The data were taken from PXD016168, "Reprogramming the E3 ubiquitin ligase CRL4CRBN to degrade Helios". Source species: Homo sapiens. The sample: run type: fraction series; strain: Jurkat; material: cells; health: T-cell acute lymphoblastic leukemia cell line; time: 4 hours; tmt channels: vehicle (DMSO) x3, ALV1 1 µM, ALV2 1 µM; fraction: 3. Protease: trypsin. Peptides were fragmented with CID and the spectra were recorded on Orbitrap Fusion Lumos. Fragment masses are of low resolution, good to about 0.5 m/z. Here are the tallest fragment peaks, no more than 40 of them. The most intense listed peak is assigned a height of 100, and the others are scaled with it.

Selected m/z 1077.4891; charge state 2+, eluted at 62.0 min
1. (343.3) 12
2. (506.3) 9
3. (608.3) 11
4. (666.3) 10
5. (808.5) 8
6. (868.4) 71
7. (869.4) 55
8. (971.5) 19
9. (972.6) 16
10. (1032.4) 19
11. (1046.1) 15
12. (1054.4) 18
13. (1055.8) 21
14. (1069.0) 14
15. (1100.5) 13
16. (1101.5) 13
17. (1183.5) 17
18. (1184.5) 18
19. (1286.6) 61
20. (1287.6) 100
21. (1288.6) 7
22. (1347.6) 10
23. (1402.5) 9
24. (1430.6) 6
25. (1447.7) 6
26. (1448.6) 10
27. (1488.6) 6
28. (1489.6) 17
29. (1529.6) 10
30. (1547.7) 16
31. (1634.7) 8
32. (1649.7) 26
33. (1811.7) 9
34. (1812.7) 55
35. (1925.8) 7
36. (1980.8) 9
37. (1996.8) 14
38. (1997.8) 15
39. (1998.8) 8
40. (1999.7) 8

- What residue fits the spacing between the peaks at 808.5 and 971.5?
  Measured gap 163.0 versus residue mass 163.1: a match to tyrosine (Y).

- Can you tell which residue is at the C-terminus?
  Arginine [R].

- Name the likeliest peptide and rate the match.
  (+229.16)-IYC(+57.02)SDGEEYTVSSC(+57.02)VR
Chance of being right: 99%

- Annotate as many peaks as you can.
  868.4 -> b5 | 1286.6 -> y11 | 971.5 -> y8 | 1054.4 -> b7 | 1183.5 -> b8 | 1100.5 -> y9 | 343.3 -> b1 | 608.3 -> y5 | 666.3 -> b3 | 1811.7 -> y15 | 506.3 -> b2 | 808.5 -> y7 | 1488.6 -> y13 | 1447.7 -> b10 | 1430.6 -> b10-17

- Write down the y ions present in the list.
  y5, y7, y8, y9, y11, y13 and y15.

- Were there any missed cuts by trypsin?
  Missed cleavages: none.